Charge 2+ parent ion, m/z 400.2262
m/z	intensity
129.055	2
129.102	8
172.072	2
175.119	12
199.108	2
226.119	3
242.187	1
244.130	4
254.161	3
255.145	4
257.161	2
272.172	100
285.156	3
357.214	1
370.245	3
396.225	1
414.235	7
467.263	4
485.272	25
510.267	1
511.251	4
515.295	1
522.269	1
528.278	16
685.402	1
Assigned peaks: y2 272.172; b5 528.278; y1 175.119; internal-GLKD 414.235; y2-NH3 255.145; b5-NH3 511.251; internal-KD 244.130; b3 285.156; y2-H2O 254.161; a3 257.161; b2 172.072; y4 515.295; internal-LKD 357.214; internal-LK 242.187; b4-NH3 396.225; y6 685.402; b5-H2O 510.267
Top hit: (carb)-AGLKDPR 0.90
Monoisotopic mass: 798.4348 Da
Precursor mass error: +3.8 ppm
Matched intensity: 77%
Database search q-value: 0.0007

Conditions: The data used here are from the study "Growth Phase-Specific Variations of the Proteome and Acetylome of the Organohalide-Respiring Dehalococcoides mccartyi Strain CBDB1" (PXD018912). Sample origin: Dehalococcoides mccartyi CBDB1. The sample: strain: CBDB1; material: cells; medium: carbonate-buffered synthetic medium with acetate, hydrogen and 1,2,3-trichlorobenzene. Enzyme: trypsin.